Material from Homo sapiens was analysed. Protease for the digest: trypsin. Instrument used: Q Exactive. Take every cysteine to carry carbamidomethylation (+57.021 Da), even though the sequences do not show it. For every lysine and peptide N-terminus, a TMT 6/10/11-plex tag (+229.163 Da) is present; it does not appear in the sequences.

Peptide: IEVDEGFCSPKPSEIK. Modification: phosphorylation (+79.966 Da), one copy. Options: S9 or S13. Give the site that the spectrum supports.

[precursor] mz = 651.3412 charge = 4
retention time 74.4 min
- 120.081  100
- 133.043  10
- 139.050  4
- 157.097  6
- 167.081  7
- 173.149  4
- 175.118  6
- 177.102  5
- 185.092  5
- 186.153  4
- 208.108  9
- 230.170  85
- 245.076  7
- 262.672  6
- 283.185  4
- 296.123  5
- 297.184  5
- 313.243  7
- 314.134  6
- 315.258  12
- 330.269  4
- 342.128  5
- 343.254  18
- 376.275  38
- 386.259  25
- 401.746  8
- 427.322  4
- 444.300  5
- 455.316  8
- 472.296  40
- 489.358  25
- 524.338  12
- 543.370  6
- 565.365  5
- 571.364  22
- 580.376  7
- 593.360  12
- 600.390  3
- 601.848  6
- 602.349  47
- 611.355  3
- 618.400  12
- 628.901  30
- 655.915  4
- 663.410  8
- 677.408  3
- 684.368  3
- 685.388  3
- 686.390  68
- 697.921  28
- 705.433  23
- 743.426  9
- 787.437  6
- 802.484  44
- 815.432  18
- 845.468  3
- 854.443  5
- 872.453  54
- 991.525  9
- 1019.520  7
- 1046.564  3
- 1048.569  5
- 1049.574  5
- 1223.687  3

The modification is located at S9, i.e. IEVDEGFCS[+79.9663]PKPSEIK. The ions y7^2 at 628.901, y4 at 705.433 and y5 at 802.484 fit S9 and not S13.

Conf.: confident
Peak identities:
- imm(F), 120.081
- imm(C(cam)), 133.043
- int. PS-CO, 157.097
- int. PS-H2O, 167.081
- int. PS, 185.092
- whole tag, 230.170
- int. DE, 245.076
- int. PSE-H2O, 296.123
- int. PSE, 314.134
- a1, 315.258
- b1, 343.254
- y1, 376.275
- y5^2, 401.746
- int. PK-CO, 427.322
- a2, 444.300
- int. PK, 455.316
- b2, 472.296
- y2, 489.358
- a3, 543.370
- b3, 571.364
- y6^2, 580.376
- y3-H2O, 600.390
- y3, 618.400
- y7^2, 628.901
- y8-H3PO4^2, 663.410
- b4, 686.390
- y4, 705.433
- y9-H3PO4^2, 743.426
- a5, 787.437
- y5, 802.484
- b5, 815.432
- y11-H3PO4^2, 845.468
- b6-H2O, 854.443
- b6, 872.453
- a7, 991.525
- b7, 1019.520